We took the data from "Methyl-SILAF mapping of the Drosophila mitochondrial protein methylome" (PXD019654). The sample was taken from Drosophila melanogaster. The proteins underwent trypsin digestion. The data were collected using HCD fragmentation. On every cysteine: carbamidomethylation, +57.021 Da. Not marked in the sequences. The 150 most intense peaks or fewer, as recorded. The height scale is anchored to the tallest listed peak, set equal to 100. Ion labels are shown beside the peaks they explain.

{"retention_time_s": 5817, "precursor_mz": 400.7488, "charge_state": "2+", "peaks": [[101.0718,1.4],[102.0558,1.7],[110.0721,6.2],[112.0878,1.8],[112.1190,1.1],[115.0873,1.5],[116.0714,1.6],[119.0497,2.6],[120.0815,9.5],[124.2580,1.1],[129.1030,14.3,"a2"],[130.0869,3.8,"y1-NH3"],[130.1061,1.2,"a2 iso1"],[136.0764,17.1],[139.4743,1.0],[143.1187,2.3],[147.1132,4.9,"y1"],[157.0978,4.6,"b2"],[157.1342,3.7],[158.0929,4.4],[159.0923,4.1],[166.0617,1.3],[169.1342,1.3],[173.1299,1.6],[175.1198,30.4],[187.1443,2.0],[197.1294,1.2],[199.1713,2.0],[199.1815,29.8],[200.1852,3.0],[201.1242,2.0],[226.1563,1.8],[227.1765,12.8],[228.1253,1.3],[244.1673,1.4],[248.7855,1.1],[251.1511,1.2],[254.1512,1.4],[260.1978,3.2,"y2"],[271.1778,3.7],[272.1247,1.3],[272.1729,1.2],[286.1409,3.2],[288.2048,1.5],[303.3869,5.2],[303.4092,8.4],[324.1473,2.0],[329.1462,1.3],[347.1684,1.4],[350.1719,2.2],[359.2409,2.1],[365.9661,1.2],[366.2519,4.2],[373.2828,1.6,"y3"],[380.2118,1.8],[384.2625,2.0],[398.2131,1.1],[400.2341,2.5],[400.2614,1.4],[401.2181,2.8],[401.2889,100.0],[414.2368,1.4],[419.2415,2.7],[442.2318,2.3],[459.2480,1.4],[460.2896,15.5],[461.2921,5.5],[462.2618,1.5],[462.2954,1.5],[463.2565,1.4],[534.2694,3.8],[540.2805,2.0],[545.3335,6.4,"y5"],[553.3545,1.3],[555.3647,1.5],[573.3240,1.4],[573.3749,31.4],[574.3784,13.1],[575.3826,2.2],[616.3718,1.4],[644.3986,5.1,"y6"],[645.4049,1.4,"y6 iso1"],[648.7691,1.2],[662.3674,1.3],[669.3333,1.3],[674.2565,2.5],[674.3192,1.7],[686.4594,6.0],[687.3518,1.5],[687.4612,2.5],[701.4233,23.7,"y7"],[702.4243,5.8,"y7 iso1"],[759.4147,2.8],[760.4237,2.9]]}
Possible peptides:
1. VGVGDLLK (99%)
PTMs: none
Theoretical neutral mass: 799.4804 Da
Matched intensity: 15%
Bonds covered: 6 of 7
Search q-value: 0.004
Protein's organism: Drosophila melanogaster
Observed mass: 799.483 Da
Another precursor seems to contribute: LLITAIR, charge 2, m/z 400.28; its peaks: y1 175.1198, b2 227.1765, y2 288.2048, y3 359.2409, y4 460.2896, y5 573.3749, y6 686.4594